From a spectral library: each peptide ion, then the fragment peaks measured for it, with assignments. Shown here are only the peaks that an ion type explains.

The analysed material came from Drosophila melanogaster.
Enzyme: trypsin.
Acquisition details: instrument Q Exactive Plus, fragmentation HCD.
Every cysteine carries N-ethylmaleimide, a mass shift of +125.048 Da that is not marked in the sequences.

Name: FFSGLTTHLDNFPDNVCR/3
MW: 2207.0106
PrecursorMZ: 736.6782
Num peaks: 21
175.12 9 y1
267.15 100 a2
295.14 26 b2
382.18 5 b3
414.69 18 y6²⁺
616.29 25 y4
727.83 18 y11²⁺
731.31 13 y5
778.35 7 y12²⁺
828.37 70 y6
913.93 16 y15²⁺
948.44 10 y16-H2O²⁺
948.94 16 y16-NH3²⁺
957.44 84 y16²⁺
975.44 10 y7
1030.98 14 y17²⁺
1089.48 15 y8
1204.50 25 y9
1233.59 9 b11
1317.59 24 y10
1454.65 10 y11
Reliability: 0.99

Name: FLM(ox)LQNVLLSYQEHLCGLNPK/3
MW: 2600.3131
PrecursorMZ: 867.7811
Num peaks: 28
233.13 38 int LM(ox)-CO
233.17 78 a2
244.17 71 y2
261.13 27 int LM(ox)
261.16 52 b2
327.20 20 int NVL
358.21 26 y3
389.19 30 int M(ox)LQ
408.20 100 b3
756.37 36 y6
757.36 73 y12²⁺
813.90 51 y13²⁺
846.45 25 precursor-CH4SO³⁺
869.45 29 y7
870.44 90 y14²⁺
919.98 33 y15²⁺
977.00 80 y16²⁺
1006.52 32 y8
1032.52 40 y17-NH3²⁺
1041.03 46 y17²⁺
1097.57 53 y18²⁺
1135.55 26 y9
1171.09 24 y19²⁺
1263.61 25 y10
1426.68 28 y11
1513.71 75 y12
1626.80 47 y13
1739.88 28 y14
Reliability: 0.99

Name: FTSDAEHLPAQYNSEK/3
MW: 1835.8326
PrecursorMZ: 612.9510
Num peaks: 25
129.10 27 y1-H2O
130.09 7 y1-NH3
136.08 9 immonium Y
147.11 12 y1
169.10 6 int PA
221.13 65 a2
231.11 7 b2-H2O
249.12 28 b2
338.15 6 int AEH
363.19 8 y3
385.66 7 b7-H2O²⁺
468.72 22 y8²⁺
477.23 7 y4
593.80 14 y10²⁺
640.29 8 y5
693.84 12 y12²⁺
751.35 10 y13²⁺
768.36 7 y6
788.32 6 b7
794.87 70 y14²⁺
839.39 9 y7
845.39 32 y15²⁺
919.42 6 y8-NH3
936.44 100 y8
1049.53 12 y9
Reliability: 0.99

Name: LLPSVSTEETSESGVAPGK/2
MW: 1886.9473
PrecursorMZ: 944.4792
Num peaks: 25
147.11 7 y1
167.08 8 int PS-H2O
185.09 11 int PS
199.18 12 a2
204.13 5 y2
227.18 11 b2
284.16 9 y3-NH3
301.19 67 y3
371.19 7 int PSVS
372.22 33 y4
492.32 5 b5-H2O
528.32 5 y6
601.29 4 int PSVSTE
615.35 7 y7
822.39 11 y17-H2O²⁺
831.40 100 y17²⁺
887.94 5 y18²⁺
932.47 13 y10
1061.51 17 y11
1190.55 12 y12
1291.60 17 y13
1361.61 14 y14-NH3
1378.63 35 y14
1477.71 8 y15
1661.79 12 y17
Reliability: 0.99